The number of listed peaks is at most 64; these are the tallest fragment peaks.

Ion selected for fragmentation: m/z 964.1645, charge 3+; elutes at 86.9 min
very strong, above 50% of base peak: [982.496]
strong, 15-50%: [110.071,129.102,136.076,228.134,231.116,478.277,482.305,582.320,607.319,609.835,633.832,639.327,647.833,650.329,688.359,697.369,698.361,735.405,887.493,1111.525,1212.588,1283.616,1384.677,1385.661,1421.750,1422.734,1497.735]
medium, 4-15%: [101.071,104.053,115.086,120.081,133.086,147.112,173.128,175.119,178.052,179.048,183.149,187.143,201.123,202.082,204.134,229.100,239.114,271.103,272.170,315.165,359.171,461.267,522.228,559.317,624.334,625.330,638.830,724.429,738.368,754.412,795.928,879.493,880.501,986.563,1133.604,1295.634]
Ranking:
1. GAVLHEKPMTVMVLTATEPFNYKEGK (confident)
PTMs: none | Precursor mass error: -1.8 ppm | Cleavages seen: 17 of 25 | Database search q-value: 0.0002 | Order taken from the database: G1-V3, L4-H5, P8-V11, P19-F20, K23-E24
Matched peaks: 147.112 [y1] | 204.134 [y2] | 461.267 [y4] | 624.334 [y5] | 738.368 [y6] | 982.496 [y8] | 1111.525 [y9] | 1212.588 [y10] | 1283.616 [y11] | 1384.677 [y12] | 1497.735 [y13] | 228.134 [b3] | 478.277 [b5] | 607.319 [b6] | 735.405 [b7] | 582.320 [b11(2+)] | 647.833 [b12(2+)] | 697.369 [b13(2+)] | 129.102 [y1-H2O] | 315.165 [y3-H2O] | 638.830 [b12-H2O(2+)] | 639.327 [b12-NH3(2+)] | 688.359 [b13-H2O(2+)] | 795.928 [b15-NH3(2+)] | 101.071 [a2] | 173.128 [TV-CO internal] | 201.123 [TV internal] | 229.100 [PM internal] | 231.116 [VM internal] | 359.171 [PFN internal] | 650.329 [PFNYK internal] | 104.053 [immonium M] | 110.071 [immonium H] | 120.081 [immonium F] | 136.076 [immonium Y]

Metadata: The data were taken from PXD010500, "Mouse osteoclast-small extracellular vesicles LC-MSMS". Sample origin: Mus musculus. Sample details: strain: RAW264.7; material: small extracellular vesicles from maturing osteoclasts; treatment: RANKL 100 ng/mL and M-CSF 10 ng/mL; medium: alpha-MEM with 10% FBS; extract: 100,000 g pellet, tryptic digest. Proteins were digested with trypsin. Instrument used: Q Exactive.